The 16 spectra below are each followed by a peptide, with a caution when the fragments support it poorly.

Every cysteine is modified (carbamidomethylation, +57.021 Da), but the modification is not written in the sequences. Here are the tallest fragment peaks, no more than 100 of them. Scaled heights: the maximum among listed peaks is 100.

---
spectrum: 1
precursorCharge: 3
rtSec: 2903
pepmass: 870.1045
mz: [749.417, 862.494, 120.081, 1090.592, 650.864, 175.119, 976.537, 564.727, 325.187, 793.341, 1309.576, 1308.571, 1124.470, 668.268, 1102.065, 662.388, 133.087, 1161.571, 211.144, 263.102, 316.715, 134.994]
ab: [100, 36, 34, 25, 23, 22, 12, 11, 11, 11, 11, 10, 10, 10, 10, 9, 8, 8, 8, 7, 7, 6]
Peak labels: 175.119: y1 | 662.388: y6 | 749.417: y7 | 862.494: y8 | 976.537: y9 | 1090.592: y10 | 650.864: y12^2+ | 263.102: b2 | 793.341: b7 | 1308.571: b12 | 211.144: int. PL | 325.187: int. PLN | 120.081: immonium F | 1309.576: b12 M+1
Peptide matches:
  FDGSETRPFSPSPLNNISSTVTVR (prob. 90%)
Bond coverage: 9 of 23

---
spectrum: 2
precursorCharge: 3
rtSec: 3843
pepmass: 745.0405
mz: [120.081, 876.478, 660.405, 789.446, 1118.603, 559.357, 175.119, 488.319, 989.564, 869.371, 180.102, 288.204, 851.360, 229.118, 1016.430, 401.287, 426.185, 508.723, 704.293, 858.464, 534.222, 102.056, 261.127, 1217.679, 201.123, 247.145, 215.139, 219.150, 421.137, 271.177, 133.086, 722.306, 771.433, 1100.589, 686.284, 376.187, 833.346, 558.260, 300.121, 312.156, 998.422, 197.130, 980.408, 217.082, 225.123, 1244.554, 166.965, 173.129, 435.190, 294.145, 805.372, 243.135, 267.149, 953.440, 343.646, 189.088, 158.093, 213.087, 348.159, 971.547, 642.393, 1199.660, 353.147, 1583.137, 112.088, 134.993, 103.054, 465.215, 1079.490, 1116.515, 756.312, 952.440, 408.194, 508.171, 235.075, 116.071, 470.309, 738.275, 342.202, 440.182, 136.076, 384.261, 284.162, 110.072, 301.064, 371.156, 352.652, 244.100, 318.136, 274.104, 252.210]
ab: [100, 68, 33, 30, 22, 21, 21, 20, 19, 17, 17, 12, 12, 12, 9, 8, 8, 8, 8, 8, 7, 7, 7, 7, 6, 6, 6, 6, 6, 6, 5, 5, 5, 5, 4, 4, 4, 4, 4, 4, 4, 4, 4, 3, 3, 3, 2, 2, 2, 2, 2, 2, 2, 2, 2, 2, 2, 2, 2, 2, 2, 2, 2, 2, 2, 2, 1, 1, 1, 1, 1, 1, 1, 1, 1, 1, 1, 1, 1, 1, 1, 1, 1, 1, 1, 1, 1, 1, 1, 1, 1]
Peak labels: 175.119: y1 | 288.204: y2 | 401.287: y3 | 488.319: y4 | 559.357: y5 | 660.405: y6 | 789.446: y7 | 876.478: y8 | 989.564: y9 | 1118.603: y10 | 1217.679: y11 | 261.127: b2 | 348.159: b3 | 534.222: b5 | 722.306: b7 | 869.371: b8 | 1244.554: b11 | 158.093: y1-17 | 271.177: y2-17 | 384.261: y3-17 | 470.309: y4-18 | 642.393: y6-18 | 771.433: y7-18 | 858.464: y8-18 | 971.547: y9-18 | 1100.589: y10-18 | 1199.660: y11-18 | 197.130: b2-64 | 284.162: b3-64 | 704.293: b7-18 | 805.372: b8-64 | 851.360: b8-18 | 952.440: b9-64 | 998.422: b9-18 | 173.129: int. LS-28 | 189.088: int. ST | 201.123: int. LS | 215.139: int. EL-28 | 217.082: int. ES | 219.150: int. FV-28 | 225.123: int. EL-18 | 229.118: int. VE | 235.075: int. M[Oxidation]S | 243.135: int. EL | 247.145: int. FV | 274.104: int. SGE | 342.202: int. VEL | 376.187: int. FVE | 421.137: int. M[Oxidation]SGE | 102.056: immonium E | 112.088: immonium R-17 | 120.081: immonium F
Peptide matches:
  IM[Oxidation]SGESTFFVELSETASILR (prob. 99%)
Bond coverage: 16 of 19

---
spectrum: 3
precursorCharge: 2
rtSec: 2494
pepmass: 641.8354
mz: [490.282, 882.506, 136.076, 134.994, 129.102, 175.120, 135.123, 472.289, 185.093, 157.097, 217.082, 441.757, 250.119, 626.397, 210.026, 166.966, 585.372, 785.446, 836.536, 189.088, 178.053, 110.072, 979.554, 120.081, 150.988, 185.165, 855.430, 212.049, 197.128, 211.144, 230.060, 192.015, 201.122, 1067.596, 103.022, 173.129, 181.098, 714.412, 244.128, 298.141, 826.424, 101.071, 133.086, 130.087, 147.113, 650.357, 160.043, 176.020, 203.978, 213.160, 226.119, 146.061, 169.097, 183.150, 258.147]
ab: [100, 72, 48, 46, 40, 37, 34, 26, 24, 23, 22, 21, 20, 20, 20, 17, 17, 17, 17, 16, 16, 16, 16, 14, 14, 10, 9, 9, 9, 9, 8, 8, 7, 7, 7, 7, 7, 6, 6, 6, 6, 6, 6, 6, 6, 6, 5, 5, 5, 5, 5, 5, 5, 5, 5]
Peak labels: 175.120: y1 | 472.289: y4 | 585.372: y5 | 714.412: y6 | 785.446: y7 | 882.506: y8 | 441.757: y8^2+ | 979.554: y9 | 490.282: y9^2+ | 217.082: b2 | 189.088: a2 | 298.141: int. PAE
Peptide matches:
  SESPPAELPSLR (prob. 99%)
Bond coverage: 8 of 11

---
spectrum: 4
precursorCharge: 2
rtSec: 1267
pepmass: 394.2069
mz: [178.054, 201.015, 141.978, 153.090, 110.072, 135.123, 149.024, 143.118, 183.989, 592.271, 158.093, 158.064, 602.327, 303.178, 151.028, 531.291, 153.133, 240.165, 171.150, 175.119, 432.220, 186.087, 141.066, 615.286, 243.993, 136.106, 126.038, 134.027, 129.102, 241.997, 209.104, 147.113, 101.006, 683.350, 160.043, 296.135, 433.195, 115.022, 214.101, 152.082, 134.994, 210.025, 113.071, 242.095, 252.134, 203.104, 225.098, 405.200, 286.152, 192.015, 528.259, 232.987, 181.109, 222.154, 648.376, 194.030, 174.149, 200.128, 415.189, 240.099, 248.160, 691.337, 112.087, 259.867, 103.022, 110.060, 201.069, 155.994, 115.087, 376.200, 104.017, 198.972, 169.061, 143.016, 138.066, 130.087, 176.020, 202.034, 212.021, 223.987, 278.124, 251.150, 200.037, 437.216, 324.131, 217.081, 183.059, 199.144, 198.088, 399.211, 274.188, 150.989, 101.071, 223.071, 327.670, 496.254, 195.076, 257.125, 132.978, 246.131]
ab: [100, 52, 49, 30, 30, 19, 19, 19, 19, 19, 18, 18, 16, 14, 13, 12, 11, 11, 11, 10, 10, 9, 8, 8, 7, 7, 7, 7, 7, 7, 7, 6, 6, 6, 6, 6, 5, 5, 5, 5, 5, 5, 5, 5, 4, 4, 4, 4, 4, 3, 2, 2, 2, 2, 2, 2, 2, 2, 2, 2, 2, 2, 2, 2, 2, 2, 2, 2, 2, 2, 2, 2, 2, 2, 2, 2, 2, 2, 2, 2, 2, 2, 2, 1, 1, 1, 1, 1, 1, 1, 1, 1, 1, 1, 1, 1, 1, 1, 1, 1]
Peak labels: 175.119: y1 | 303.178: y2 | 432.220: y3 | 531.291: y4 | 602.327: y5 | 186.087: b2 | 257.125: b3 | 286.152: y2-17 | 169.061: b2-17 | 240.099: b3-17 | 158.093: a2 | 101.071: immonium Q | 112.087: immonium R-17
Peptide matches:
  NAAVEQR (prob. 90%)
Bond coverage: 5 of 6

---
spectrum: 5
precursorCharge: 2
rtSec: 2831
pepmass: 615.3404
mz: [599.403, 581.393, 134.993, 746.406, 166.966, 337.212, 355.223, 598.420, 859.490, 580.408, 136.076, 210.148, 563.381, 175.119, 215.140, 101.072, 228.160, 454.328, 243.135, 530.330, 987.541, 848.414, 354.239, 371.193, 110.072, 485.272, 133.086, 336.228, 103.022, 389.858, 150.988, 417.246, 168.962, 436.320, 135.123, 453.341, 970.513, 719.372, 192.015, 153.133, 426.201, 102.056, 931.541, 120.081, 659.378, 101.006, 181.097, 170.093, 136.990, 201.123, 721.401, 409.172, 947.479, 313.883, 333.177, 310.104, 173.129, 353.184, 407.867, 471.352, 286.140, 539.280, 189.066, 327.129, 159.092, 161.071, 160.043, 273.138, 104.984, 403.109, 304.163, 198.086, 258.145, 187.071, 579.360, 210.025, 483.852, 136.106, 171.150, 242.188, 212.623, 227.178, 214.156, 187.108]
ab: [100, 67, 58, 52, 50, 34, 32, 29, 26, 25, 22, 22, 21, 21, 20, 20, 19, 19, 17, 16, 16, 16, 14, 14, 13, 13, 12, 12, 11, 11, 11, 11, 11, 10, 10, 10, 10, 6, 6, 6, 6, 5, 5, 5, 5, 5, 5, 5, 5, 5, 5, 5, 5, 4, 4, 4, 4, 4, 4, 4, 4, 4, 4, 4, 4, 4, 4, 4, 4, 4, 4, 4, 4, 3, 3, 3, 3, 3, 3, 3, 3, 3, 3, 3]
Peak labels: 175.119: y1 | 304.163: y2 | 417.246: y3 | 530.330: y4 | 659.378: y5 | 746.406: y6 | 859.490: y7 | 987.541: y8 | 243.135: b2 | 371.193: b3 | 970.513: y8-17 | 485.272: y8-18^2+ | 353.184: b3-18 | 215.140: a2 | 101.072: immonium Q | 102.056: immonium E
Peptide matches:
  LEQLSEIIER (prob. 99%)
Bond coverage: 8 of 9

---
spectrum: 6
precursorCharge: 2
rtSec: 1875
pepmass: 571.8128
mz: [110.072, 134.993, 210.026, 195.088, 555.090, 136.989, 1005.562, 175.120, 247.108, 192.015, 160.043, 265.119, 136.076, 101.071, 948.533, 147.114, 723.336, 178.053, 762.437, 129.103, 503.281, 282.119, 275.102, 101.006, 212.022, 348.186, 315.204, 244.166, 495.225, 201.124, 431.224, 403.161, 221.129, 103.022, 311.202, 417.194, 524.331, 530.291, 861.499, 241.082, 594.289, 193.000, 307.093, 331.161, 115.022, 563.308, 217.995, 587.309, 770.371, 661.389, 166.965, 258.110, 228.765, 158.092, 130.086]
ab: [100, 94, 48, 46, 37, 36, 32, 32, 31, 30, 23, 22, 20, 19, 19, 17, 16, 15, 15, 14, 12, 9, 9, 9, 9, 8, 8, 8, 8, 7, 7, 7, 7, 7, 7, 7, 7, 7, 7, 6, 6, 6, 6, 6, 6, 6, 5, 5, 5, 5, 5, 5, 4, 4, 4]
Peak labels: 175.120: y1 | 524.331: y4 | 661.389: y5 | 762.437: y6 | 861.499: y7 | 948.533: y8 | 1005.562: y9 | 503.281: y9^2+ | 195.088: b2 | 282.119: b3 | 158.092: y1-17 | 563.308: p-17^2+ | 110.072: immonium H
Peptide matches:
  HGSVTHHVLR (prob. 99%)
Bond coverage: 7 of 9

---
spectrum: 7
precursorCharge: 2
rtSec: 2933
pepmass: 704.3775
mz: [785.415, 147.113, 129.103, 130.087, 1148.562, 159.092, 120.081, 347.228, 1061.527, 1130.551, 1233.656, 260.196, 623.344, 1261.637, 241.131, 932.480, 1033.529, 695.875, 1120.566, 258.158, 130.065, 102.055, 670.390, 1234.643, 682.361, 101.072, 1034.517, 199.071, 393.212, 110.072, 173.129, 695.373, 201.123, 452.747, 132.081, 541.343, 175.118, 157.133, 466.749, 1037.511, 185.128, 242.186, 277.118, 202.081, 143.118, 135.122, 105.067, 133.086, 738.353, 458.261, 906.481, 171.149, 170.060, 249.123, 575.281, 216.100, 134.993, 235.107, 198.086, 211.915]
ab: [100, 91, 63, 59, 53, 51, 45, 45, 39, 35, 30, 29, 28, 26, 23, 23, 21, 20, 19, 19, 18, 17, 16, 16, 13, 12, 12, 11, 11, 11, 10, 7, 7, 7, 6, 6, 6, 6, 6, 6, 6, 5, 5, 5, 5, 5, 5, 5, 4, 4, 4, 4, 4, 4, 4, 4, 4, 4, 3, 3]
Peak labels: 147.113: y1 | 260.196: y2 | 347.228: y3 | 623.344: y5 | 738.353: y6 | 1037.511: y9 | 258.158: b2 | 541.343: b5 | 670.390: b6 | 785.415: b7 | 393.212: b7^2+ | 932.480: b8 | 466.749: b8^2+ | 1061.527: b9 | 1148.562: b10 | 1261.637: b11 | 129.103: y1-18 | 130.087: y1-17 | 242.186: y2-18 | 458.261: y4-18 | 241.131: b2-17 | 1130.551: b10-18 | 1033.529: a9 | 1120.566: a10 | 695.373: p-18^2+ | 695.875: p-17^2+ | 173.129: int. SL-28 | 201.123: int. SL | 249.123: int. FE-28 | 277.118: int. FE | 102.055: immonium E | 120.081: immonium F
Peptide matches:
  TRLGLEDFESLK (prob. 99%)
Bond coverage: 9 of 11

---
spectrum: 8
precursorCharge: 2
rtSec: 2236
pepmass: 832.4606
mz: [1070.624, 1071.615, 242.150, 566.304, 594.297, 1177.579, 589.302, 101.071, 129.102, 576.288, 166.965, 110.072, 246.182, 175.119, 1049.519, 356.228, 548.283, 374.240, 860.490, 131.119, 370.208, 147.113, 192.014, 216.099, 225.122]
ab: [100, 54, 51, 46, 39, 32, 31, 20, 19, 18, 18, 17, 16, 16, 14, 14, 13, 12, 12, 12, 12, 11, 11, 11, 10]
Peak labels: 147.113: y1 | 246.182: y2 | 374.240: y3 | 860.490: y8 | 1070.624: y10 | 242.150: b2 | 370.208: b3 | 594.297: b5 | 589.302: b11^2+ | 129.102: y1-18 | 356.228: y3-18 | 225.122: b2-17 | 576.288: b5-18 | 566.304: a5 | 216.099: int. QS | 101.071: immonium Q | 110.072: immonium H
Peptide matches:
  LQQSHPLSASQIQVK (prob. 99%)
Bond coverage: 8 of 14

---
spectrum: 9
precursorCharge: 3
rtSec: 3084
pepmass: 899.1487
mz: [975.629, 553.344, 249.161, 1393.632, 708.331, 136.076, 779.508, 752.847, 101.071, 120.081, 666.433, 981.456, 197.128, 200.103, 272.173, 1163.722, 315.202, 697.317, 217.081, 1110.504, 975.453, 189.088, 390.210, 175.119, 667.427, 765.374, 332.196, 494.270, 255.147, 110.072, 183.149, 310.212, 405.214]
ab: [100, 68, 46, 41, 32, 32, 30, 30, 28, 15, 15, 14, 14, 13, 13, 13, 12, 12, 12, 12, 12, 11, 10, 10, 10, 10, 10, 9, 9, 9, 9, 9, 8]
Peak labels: 175.119: y1 | 272.173: y2 | 553.344: y5 | 666.433: y6 | 779.508: y7 | 975.629: y9 | 1163.722: y11 | 708.331: b7 | 255.147: y2-17 | 189.088: int. TS | 197.128: int. VP | 310.212: int. PVL | 101.071: immonium Q | 110.072: immonium H
Peptide matches:
  DAPTSHVPQGPLSSSATSPVLLPALPR (prob. 90%)
Bond coverage: 8 of 26

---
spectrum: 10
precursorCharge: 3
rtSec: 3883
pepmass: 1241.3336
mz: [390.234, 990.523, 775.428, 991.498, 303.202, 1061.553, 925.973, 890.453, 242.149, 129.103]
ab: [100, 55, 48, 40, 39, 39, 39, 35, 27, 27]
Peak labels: 303.202: y3 | 390.234: y4 | 775.428: y8 | 990.523: y10 | 1061.553: y11 | 890.453: b17^2+ | 925.973: b18^2+ | 129.103: y1-18 | 242.149: int. QL
Peptide matches:
  TSANPLTTLSSHLSQQLAVAAGLAQSLASQSANISGVK (prob. 60%)

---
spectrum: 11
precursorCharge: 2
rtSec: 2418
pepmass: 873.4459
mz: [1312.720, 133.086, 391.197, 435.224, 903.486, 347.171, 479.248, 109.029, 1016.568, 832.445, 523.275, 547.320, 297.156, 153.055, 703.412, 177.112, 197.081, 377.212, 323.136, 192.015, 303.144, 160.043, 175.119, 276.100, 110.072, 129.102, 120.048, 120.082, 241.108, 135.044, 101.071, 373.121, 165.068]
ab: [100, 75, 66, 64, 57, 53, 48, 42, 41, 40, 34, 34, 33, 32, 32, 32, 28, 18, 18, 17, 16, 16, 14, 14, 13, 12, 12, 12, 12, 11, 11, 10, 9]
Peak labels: 175.119: y1 | 377.212: y3 | 547.320: y5 | 703.412: y7 | 832.445: y8 | 903.486: y9 | 1016.568: y10 | 1312.720: y13 | 297.156: int. QPA | 101.071: immonium Q
Peptide matches:
  ASM[Oxidation]QPAQIAEGVGITTR (prob. 99%)
Bond coverage: 8 of 16

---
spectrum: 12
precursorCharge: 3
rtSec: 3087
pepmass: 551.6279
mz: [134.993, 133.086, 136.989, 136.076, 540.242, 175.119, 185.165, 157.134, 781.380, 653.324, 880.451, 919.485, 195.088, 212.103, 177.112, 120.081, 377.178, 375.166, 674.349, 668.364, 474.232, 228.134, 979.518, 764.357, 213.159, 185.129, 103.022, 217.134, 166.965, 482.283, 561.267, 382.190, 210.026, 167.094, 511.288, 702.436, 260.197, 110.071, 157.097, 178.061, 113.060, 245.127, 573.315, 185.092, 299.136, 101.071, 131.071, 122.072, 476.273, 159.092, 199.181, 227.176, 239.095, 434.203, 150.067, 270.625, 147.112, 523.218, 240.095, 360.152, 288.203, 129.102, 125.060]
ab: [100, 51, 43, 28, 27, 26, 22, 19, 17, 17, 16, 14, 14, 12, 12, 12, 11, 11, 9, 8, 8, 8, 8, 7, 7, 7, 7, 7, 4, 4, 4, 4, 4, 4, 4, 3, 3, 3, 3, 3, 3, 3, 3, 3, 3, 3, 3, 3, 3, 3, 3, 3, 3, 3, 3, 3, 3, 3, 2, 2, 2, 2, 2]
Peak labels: 175.119: y1 | 377.178: y3 | 540.242: y4 | 270.625: y4^2+ | 653.324: y5 | 781.380: y6 | 880.451: y7 | 979.518: y8 | 213.159: b2 | 511.288: b5 | 674.349: b6 | 360.152: y3-17 | 523.218: y4-17 | 764.357: y6-17 | 382.190: y6-18^2+ | 185.165: a2 | 299.136: int. SPN | 375.166: int. PNY | 474.232: int. PNYV | 101.071: immonium Q | 136.076: immonium Y
Peptide matches:
  VLSPNYVVQLYSDR (prob. 99%)
Bond coverage: 9 of 13

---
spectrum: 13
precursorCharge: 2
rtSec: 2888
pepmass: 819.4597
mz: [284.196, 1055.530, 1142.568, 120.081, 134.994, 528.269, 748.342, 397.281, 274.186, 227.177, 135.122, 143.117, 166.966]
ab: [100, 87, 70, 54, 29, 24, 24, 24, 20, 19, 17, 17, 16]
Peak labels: 748.342: y6 | 1055.530: y9 | 528.269: y9^2+ | 1142.568: y10 | 284.196: b3 | 397.281: b4 | 143.117: a2
Peptide matches:
  GLILVSPPITEEQNK (prob. 90%)
Bond coverage: 5 of 14

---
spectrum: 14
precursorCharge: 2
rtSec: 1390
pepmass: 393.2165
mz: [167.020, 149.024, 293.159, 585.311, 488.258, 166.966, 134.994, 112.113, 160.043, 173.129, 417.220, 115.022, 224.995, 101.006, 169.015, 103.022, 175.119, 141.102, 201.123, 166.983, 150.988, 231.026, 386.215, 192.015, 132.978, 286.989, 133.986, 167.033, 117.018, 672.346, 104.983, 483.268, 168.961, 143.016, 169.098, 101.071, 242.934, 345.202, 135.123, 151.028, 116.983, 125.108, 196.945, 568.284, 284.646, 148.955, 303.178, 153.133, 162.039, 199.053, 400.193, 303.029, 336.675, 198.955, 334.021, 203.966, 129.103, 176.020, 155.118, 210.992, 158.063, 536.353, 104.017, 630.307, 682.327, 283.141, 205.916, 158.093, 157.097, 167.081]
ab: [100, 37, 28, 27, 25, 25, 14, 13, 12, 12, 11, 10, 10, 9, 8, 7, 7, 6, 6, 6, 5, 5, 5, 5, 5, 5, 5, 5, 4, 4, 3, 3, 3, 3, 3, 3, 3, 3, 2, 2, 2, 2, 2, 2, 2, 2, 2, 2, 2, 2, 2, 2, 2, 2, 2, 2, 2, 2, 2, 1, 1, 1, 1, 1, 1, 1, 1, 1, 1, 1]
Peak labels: 175.119: y1 | 303.178: y2 | 417.220: y3 | 488.258: y4 | 585.311: y5 | 293.159: y5^2+ | 672.346: y6 | 336.675: y6^2+ | 201.123: b2 | 158.093: y1-17 | 400.193: y3-17 | 568.284: y5-17 | 284.646: y5-17^2+ | 173.129: a2 | 283.141: int. PAN | 101.071: immonium Q
Peptide matches:
  LSPANQR (prob. 99%)
Bond coverage: 6 of 6

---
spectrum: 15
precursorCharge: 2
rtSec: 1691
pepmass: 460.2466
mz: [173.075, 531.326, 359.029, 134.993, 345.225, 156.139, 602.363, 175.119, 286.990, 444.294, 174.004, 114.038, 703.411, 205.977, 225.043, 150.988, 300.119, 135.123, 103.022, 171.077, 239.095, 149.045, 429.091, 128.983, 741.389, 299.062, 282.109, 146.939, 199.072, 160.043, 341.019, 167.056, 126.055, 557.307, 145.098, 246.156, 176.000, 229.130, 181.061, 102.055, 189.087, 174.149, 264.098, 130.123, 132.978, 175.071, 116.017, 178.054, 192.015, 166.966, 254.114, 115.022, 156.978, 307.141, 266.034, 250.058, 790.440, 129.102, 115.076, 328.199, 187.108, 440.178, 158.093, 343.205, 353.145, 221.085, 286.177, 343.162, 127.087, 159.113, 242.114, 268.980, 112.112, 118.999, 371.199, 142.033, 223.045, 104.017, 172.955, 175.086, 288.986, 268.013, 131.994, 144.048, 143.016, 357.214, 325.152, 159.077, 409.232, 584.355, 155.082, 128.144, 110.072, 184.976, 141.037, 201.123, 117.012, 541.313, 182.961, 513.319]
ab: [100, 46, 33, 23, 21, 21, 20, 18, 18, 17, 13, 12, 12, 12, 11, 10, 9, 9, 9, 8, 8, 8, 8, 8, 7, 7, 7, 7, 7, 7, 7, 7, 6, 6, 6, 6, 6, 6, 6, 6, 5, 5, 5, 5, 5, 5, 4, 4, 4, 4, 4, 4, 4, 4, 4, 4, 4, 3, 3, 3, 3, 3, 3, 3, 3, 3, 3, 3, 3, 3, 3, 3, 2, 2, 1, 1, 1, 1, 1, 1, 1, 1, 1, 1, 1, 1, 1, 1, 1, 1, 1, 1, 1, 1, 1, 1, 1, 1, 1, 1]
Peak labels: 175.119: y1 | 246.156: y2 | 345.225: y3 | 444.294: y4 | 531.326: y5 | 602.363: y6 | 703.411: y7 | 790.440: y8 | 158.093: y1-17 | 229.130: y2-17 | 328.199: y3-17 | 513.319: y5-18 | 584.355: y6-18 | 343.205: y7-18^2+ | 199.072: b2-18 | 300.119: b3-18 | 102.055: a1 | 189.087: a2 | 286.177: int. SVV | 357.214: int. ASVV
Peptide matches:
  ESTASVVAR (prob. 99%)
Bond coverage: 8 of 8

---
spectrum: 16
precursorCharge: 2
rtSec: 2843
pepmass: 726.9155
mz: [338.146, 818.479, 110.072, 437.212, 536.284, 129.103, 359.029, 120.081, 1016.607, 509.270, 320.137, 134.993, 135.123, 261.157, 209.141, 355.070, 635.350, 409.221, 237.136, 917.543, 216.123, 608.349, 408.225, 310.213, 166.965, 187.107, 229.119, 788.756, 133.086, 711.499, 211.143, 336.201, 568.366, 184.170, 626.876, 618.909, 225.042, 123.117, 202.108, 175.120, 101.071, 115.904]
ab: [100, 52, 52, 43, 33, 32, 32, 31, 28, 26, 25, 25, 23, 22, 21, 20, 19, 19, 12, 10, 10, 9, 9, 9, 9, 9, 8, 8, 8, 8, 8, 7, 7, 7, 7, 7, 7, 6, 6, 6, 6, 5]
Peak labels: 261.157: y2 | 408.225: y3 | 509.270: y4 | 608.349: y5 | 818.479: y7 | 917.543: y8 | 1016.607: y9 | 626.876: y11^2+ | 338.146: b3 | 437.212: b4 | 536.284: b5 | 635.350: b6 | 129.103: y1-18 | 320.137: b3-18 | 409.221: a4 | 209.141: int. HV-28 | 211.143: int. PI | 237.136: int. HV | 310.213: int. VPI | 336.201: int. HVV | 110.072: immonium H | 120.081: immonium F
Peptide matches:
  AEHVVVPIVTFNK (prob. 99%)
Bond coverage: 9 of 12

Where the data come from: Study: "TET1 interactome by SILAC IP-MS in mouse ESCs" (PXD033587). The biological material was derived from Mus musculus. The study asks whether TET1 has catalytic activity-independent functions at bivalent genes in mouse embryonic stem cells by mapping its protein interactome. FLAG-tagged TET1 immunoprecipitates were compared with empty-vector immunoprecipitates by SILAC, in two label-swapped biological replicates. Sample conditions: material: embryonic stem cells; silac mix: Tet1 FLAG IP (light) vs empty vector IP (heavy). Digestion: trypsin. How were the spectra acquired? On LTQ Orbitrap Velos, using HCD.